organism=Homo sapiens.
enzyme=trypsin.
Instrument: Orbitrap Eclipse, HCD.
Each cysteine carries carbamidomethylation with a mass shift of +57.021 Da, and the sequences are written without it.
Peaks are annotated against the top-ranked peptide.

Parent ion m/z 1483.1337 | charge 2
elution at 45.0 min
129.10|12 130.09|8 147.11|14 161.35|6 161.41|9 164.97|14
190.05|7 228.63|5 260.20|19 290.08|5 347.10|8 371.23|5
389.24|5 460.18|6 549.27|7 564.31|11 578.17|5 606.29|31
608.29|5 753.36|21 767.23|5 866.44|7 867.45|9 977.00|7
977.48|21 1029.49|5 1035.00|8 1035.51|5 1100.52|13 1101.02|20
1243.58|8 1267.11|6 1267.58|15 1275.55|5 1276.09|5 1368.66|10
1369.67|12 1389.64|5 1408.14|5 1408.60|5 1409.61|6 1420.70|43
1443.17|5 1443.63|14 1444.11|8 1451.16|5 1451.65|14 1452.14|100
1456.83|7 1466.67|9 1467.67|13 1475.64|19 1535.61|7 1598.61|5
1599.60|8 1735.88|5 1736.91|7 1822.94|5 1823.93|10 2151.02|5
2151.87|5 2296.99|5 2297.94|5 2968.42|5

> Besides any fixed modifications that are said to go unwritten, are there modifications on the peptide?
Reportable modification: yes; acetylation on the N-terminus and oxidation on M1.

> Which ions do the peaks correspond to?
- 147.11: y(1) +K
- 260.20: y(2) +L
- 389.24: y(3) +E
- 549.27: y(4) +C
- 606.29: y(5) +G
- 753.36: y(6) +F
- 866.44: y(7) +L
- 1029.49: y(8) +Y
- 1368.66: y(11) +PQN
- 977.00: y(16)(2+)
- 190.05: b(1) +(+42.01)-M(+15.99)
- 767.23: b(6)
- 129.10: y(1)-H2O
- 130.09: y(1)-NH3
- 371.23: y(3)-H2O
- 347.10: int. GCE
- 1369.67: y(11) 13C

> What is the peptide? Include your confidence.
(+42.01)-M(+15.99)EDSMDMDMSPLRPQNYLFGCELK (85%); or (+42.01)-MEDSM(+15.99)DMDMSPLRPQNYLFGCELK (15%)

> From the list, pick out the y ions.
y1, y2, y3, y4, y5, y6, y7, y8, y11 and y16.

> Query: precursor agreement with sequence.
The computed m/z is 1483.1309; the error is therefore +1.9 ppm.